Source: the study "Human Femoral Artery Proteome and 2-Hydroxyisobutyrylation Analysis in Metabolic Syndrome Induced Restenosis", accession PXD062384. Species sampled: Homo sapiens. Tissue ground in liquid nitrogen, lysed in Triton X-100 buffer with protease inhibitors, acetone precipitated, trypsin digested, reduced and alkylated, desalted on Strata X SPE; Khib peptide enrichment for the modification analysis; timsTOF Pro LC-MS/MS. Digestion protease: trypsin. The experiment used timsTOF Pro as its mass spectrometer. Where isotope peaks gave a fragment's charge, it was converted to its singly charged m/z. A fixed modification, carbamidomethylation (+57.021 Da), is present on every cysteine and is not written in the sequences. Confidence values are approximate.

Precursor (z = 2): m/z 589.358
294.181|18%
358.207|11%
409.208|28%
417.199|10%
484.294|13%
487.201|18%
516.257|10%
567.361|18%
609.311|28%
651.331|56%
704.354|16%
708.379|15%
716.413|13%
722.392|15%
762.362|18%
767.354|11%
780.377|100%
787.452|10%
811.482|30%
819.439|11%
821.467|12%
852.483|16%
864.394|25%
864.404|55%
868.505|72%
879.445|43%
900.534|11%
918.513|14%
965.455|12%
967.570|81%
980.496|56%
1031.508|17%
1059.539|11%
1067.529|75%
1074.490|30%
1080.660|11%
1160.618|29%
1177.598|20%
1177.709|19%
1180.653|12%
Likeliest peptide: PIVGPFHAVLK (almost certain, 99%)
Elemental formula: C58H92N14O12 | Calculated monoisotopic mass: 1176.7019 Da | Cleavages seen: 7 of 10 | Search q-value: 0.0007 | Protein's organism: Homo sapiens | Observed mass: 1176.701 Da | Order taken from the database: P5-F6, H7-A8, L10-K11
What each peak is: y9 = 967.570, y8 = 868.505, y7 = 811.482, precursor = 1177.709, y5 = 567.361, b9 = 918.513, y9^2 = 484.294, y10 = 1080.660, b8 = 819.439